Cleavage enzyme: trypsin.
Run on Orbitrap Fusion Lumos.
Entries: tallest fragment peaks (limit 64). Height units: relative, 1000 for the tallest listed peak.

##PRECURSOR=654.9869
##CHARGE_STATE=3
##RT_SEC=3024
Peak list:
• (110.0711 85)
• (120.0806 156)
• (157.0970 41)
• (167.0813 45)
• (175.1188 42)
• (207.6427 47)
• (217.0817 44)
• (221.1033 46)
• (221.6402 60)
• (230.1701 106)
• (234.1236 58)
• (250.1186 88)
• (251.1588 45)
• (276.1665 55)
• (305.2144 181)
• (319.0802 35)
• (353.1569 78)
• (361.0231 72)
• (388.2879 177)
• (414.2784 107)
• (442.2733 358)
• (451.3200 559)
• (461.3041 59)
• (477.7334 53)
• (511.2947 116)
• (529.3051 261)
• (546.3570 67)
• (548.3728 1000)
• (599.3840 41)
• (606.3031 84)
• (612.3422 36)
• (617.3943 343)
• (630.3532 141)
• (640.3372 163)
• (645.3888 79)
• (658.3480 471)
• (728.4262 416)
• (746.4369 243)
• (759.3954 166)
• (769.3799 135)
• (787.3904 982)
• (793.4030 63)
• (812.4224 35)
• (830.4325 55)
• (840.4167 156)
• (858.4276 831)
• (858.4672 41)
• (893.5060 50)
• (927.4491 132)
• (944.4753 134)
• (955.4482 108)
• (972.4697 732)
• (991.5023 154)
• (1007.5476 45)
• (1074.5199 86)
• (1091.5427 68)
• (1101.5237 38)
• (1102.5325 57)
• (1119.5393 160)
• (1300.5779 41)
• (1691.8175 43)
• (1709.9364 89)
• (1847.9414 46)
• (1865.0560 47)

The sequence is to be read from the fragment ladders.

Given a precursor m/z of 654.9869 and a charge of 3+, the neutral mass equals 1961.939 Da.

Reading from the N-terminal end, the b series starts at a proton (1.007):
b1 442.2733: +441.2660 = H with the terminal +304.21
b2 529.3051: +87.0318 = S
b3 658.3480: +129.0429 = E
b4 787.3904: +129.0424 = E
b5 858.4276: +71.0372 = A
b6 972.4697: +114.0421 = N
b7 1119.5393: +147.0696 = F
Delta mass, final b ion to full peptide (MH+ minus water): 825.40 = a stretch that the mass alone does not identify

Together the steps give [+304.2071]-HSEEANF[825.40], with each open stretch written as its mass.

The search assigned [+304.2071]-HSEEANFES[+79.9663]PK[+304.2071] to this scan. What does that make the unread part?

ES[+79.9663]PK[+304.2071] accounts for the 825.40 gap (calc. 825.396).
The peptide's calculated mass is 1961.938 Da.

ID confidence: high
Annotation: 110.0711: imm. H, 120.0806: imm. F, 217.0817: SE internal, 221.6402: b1(2+), 305.2144: cleaved tag, 414.2784: a1, 442.2733: b1, 451.3200: y1, 477.7334: b6-H2O(2+), 511.2947: b2-H2O, 529.3051: b2, 548.3728: y2, 617.3943: y3-H3PO4, 630.3532: a3, 640.3372: b3-H2O, 658.3480: b3, 746.4369: y4-H3PO4, 759.3954: a4, 769.3799: b4-H2O, 787.3904: b4, 830.4325: a5, 840.4167: b5-H2O, 858.4276: b5, 893.5060: y5-H3PO4, 944.4753: a6, 955.4482: b6-NH3, 972.4697: b6, 1007.5476: y6-H3PO4, 1091.5427: a7, 1101.5237: b7-H2O, 1119.5393: b7